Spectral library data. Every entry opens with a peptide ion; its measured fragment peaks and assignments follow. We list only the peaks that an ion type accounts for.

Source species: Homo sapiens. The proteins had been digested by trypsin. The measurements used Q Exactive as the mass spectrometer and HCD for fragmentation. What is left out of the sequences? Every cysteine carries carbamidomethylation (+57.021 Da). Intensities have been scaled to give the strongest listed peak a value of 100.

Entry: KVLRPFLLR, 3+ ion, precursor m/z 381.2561
112.087  7 <imm R-NH3>
120.081  32 <imm F>
157.108  3 <y1-H2O>
158.092  15 <y1-NH3>
175.119  100 <y1>
270.191  2 <y2-H2O>
271.176  4 <y2-NH3>
288.203  28 <y2>
358.212  2 <internal PFL>
369.260  3 <internal VLR>
375.581  38 <precursor-NH3 3+>
457.799  20 <y7 2+>
507.333  36 <y8 2+>
548.356  2 <y4>
645.407  10 <y5>
784.487  2 <y6-NH3>
Estimated confidence: 0.99

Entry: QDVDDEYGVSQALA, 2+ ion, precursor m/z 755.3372
129.102  42 <internal GV-CO>
136.076  68 <imm Y>
157.097  15 <internal GV>
169.097  14 <internal VS-H2O>
172.108  9 <internal QA-CO>
185.128  34 <y2-H2O>
187.107  16 <internal VS>
200.103  15 <internal QA>
203.139  74 <y2>
215.103  9 <internal DV>
216.098  100 <a2>
221.093  7 <internal YG>
226.082  20 <b2-H2O>
226.118  19 <internal GVS-H2O>
227.066  8 <b2-NH3>
231.062  10 <internal DD>
244.093  32 <b2>
244.129  8 <internal GVS>
245.074  12 <internal DE>
274.175  13 <y3>
287.135  68 <internal SQA>
315.168  7 <a3>
325.152  7 <b3-H2O>
326.135  18 <b3-NH3>
330.129  11 <internal DVD>
343.161  14 <b3>
360.102  22 <internal DDE>
400.220  29 <internal SQAL>
402.234  7 <y4>
440.179  9 <b4-H2O>
441.158  11 <b4-NH3>
458.189  9 <b4>
489.265  37 <y5>
555.205  25 <b5-H2O>
556.191  17 <b5-NH3>
573.213  9 <b5>
684.245  20 <b6-H2O>
685.234  20 <b6-NH3>
702.255  31 <b6>
808.413  10 <y8>
865.317  24 <b7>
904.327  18 <b8-H2O>
905.307  15 <b8-NH3>
922.340  57 <b8>
1003.394  18 <b9-H2O>
1021.409  63 <b9>
1090.429  9 <b10-H2O>
1108.441  9 <b10>
1218.493  7 <b11-H2O>
1236.500  10 <b11>
1289.521  11 <b12-H2O>
1290.521  13 <b12-NH3>
1307.536  61 <b12>
Estimated confidence: 0.99

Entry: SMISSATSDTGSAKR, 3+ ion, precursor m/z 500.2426
112.087  22 <imm R-NH3>
157.108  9 <y1-H2O>
158.092  18 <y1-NH3>
175.119  81 <y1>
191.085  91 <a2>
219.079  58 <b2>
332.161  11 <b3>
427.553  11 <y13 3+>
461.281  7 <y4>
461.733  9 <y9 2+>
497.253  8 <y10 2+>
518.305  15 <y5>
540.765  22 <y11 2+>
584.282  100 <y12 2+>
619.351  26 <y6>
640.824  89 <y13 2+>
734.374  16 <y7>
821.412  33 <y8>
922.455  20 <y9>
Estimated confidence: 0.99

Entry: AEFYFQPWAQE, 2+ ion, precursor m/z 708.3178
120.081  100 <imm F>
130.049  11 <y1-H2O>
136.076  39 <imm Y>
148.060  22 <y1>
159.091  30 <imm W>
173.092  23 <a2>
183.076  7 <b2-H2O>
200.103  20 <internal AQ>
201.087  46 <b2>
226.117  6 <internal QP>
256.144  26 <internal PW-CO>
258.108  29 <y2-H2O>
259.088  18 <y2-NH3>
276.117  17 <y2>
283.144  26 <internal FY-CO>
284.139  33 <internal PW>
311.138  15 <internal FY>
330.129  7 <y3-NH3>
347.157  12 <y3>
348.155  30 <b3>
355.176  16 <internal PWA>
458.204  6 <internal FYF>
511.219  14 <b4>
586.264  5 <internal FYFQ>
612.276  5 <y5-H2O>
613.259  13 <y5-NH3>
630.288  94 <y5>
658.288  13 <b5>
741.327  6 <y6-NH3>
758.343  19 <y6>
786.346  24 <b6>
1069.481  8 <b8>
1140.520  11 <b9>
Estimated confidence: 0.99